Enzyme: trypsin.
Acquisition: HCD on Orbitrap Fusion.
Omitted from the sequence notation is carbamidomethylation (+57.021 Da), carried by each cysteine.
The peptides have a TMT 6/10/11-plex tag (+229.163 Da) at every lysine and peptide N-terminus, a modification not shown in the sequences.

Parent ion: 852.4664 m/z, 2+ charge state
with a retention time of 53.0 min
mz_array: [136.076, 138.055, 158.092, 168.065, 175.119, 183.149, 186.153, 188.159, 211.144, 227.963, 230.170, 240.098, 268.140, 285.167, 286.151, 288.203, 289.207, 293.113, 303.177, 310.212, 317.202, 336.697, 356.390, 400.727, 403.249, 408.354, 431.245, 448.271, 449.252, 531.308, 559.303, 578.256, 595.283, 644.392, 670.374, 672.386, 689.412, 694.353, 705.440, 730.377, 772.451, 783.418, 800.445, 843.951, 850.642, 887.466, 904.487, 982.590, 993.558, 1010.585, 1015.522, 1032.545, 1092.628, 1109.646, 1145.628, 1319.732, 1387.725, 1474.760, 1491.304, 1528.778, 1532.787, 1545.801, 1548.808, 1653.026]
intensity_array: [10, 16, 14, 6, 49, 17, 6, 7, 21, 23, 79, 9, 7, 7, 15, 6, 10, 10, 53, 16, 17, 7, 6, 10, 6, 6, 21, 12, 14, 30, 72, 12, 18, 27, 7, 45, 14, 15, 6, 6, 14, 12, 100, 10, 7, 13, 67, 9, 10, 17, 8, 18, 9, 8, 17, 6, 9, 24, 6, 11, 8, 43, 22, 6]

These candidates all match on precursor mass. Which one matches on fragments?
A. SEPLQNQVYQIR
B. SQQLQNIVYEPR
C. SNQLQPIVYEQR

Option C, SNQLQPIVYEQR. How many b and y ions does each candidate match? 4 for A, 3 for B and 15 for C.

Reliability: 0.99
Ion assignments:
immonium Y 136.076
y1-NH3 158.092
y1 175.119
int. PI-CO 183.149
int. PI 211.144
intact tag 230.170
y2-H2O 285.167
y2-NH3 286.151
a1 289.207
int. YE 293.113
y2 303.177
int. PIV 310.212
b1 317.202
a2 403.249
b2 431.245
a3 531.308
b3 559.303
y4-NH3 578.256
y4 595.283
a4 644.392
b4 672.386
y5 694.353
int. PIVYEQ 730.377
a5 772.451
b5-NH3 783.418
b5 800.445
parent-NH3 2+ 843.951
y7-NH3 887.466
y7 904.487
a7 982.590
b7-NH3 993.558
b7 1010.585
y8-NH3 1015.522
y8 1032.545
b8-NH3 1092.628
b8 1109.646
y9 1145.628
y11 1387.725